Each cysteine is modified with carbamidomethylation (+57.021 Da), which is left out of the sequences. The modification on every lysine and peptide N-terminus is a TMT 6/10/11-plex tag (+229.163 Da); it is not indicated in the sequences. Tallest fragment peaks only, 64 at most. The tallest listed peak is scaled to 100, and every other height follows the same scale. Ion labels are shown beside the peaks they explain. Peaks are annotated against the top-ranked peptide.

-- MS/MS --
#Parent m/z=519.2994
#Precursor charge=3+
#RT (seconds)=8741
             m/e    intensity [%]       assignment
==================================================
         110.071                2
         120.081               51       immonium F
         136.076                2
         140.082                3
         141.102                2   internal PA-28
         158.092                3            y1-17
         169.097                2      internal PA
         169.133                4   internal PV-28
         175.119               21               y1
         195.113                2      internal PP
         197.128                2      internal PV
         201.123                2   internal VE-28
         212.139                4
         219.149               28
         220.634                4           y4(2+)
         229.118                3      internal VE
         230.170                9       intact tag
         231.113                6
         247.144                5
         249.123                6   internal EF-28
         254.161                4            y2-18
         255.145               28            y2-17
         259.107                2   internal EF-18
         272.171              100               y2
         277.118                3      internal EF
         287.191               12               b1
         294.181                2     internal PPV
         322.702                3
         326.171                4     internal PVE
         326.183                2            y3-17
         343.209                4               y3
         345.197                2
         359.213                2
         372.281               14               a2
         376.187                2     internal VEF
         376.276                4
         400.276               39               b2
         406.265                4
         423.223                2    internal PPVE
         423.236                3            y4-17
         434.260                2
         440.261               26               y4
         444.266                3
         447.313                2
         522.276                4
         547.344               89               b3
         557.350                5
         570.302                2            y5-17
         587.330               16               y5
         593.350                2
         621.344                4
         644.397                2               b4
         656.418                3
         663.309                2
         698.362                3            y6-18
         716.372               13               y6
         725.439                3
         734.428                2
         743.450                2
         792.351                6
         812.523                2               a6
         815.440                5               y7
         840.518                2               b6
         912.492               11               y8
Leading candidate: GLFPPVEFPAPR
Assignment confidence: 99%
PTMs: only the fixed ones; Monoisotopic mass: 1554.8761 Da; Error: +0.1 ppm; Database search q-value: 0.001

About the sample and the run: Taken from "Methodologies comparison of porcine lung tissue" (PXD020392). The sample was sourced from Sus scrofa domesticus. Recorded for this sample: material: lung tissue; tmt mix: control and hydrogen sulfide inhalation lung samples; fraction: fraction 4. The peptides come from proteins digested with trypsin. Precursors were fragmented using HCD; instrument: Orbitrap Fusion Lumos.